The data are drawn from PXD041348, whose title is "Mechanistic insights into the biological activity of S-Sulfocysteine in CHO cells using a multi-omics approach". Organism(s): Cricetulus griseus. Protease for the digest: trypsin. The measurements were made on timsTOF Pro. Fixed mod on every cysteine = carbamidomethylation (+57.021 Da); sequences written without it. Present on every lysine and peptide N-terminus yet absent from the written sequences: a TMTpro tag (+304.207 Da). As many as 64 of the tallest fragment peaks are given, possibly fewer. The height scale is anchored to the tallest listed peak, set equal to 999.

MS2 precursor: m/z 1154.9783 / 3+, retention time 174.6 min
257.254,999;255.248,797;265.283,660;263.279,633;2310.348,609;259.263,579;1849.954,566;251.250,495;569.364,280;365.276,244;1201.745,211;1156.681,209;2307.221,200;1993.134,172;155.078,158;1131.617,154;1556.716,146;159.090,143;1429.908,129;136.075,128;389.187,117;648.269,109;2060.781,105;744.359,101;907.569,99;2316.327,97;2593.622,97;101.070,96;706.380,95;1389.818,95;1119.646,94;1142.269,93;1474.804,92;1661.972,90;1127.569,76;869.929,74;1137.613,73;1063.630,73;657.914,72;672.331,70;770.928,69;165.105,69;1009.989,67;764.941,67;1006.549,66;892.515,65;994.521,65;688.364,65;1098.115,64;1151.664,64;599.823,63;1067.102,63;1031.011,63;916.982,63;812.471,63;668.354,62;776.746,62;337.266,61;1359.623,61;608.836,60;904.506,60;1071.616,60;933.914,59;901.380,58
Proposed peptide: FQQLANINMSGNNLADILPLALQDLK - 60%
Peak annotations:
* 101.070 = immonium Q
* 657.914 = y9++
* 892.515 = b5
* 1006.549 = b6
* 1119.646 = b7
* 1201.745 = y8
* 1849.954 = b14